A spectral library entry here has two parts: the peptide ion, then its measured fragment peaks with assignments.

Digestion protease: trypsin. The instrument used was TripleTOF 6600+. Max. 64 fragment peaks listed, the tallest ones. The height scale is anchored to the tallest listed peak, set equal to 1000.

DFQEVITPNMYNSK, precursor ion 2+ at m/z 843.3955
[
136.086 / 181
258.115 / 362
263.108 / 181 = b2
329.154 / 91
329.195 / 91
357.168 / 181
411.211 / 181
453.220 / 181
511.247 / 362 = y4
520.206 / 453 = b4
538.226 / 91
538.274 / 91
574.251 / 181
619.281 / 348 = b5
678.350 / 206
699.317 / 181
732.364 / 272 = b6
737.392 / 453
745.304 / 181
786.363 / 181
809.460 / 181
833.406 / 181 = b7
834.397 / 181 = p-H2O²⁺
834.460 / 181
853.384 / 725 = y7
902.472 / 181
910.414 / 181
926.436 / 91
954.440 / 1000 = y8
964.418 / 91
964.479 / 91
1013.585 / 181
1021.524 / 181
1037.498 / 181
1067.517 / 910 = y9
1068.534 / 272
1096.412 / 91
1096.486 / 91
1117.859 / 91
1117.938 / 91
1121.578 / 272
1141.491 / 91
1141.553 / 91
1166.593 / 633 = y10
1254.713 / 181
1295.610 / 181 = y11
1314.595 / 77
1337.607 / 77
1342.635 / 77
1343.057 / 77
1376.720 / 77
1381.581 / 77
1437.657 / 77
1443.655 / 77
1471.728 / 91
1471.793 / 91
1473.801 / 181
1475.711 / 82
]
How sure: 0.99

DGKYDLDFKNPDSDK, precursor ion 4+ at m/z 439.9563
[
129.102 / 148 = y1-H2O
130.094 / 177
136.072 / 118
147.115 / 89 = y1
159.083 / 59
187.129 / 59
189.862 / 59
207.110 / 89
217.101 / 59
235.108 / 89
281.127 / 207 = y5²⁺
305.932 / 148
345.874 / 148
350.174 / 89
390.211 / 89 = int(FKN)
396.945 / 207 = y13⁴⁺
533.746 / 64
545.273 / 118
561.253 / 179 = y5
562.232 / 118
579.237 / 335 = b5
605.301 / 207
644.358 / 112
664.332 / 207 = a6
667.340 / 89
674.311 / 118 = b6-H2O
675.301 / 118 = y6
692.331 / 186 = b6
706.388 / 59
734.384 / 59
753.890 / 59
780.402 / 59
803.389 / 89 = y7
804.348 / 59
807.346 / 177 = b7
808.426 / 30
809.355 / 89
828.392 / 30
828.445 / 30
950.443 / 383 = y8
969.532 / 25
1008.352 / 25
1065.481 / 1000 = y9
1082.549 / 25
1084.537 / 25
1109.494 / 27
]
How sure: 0.99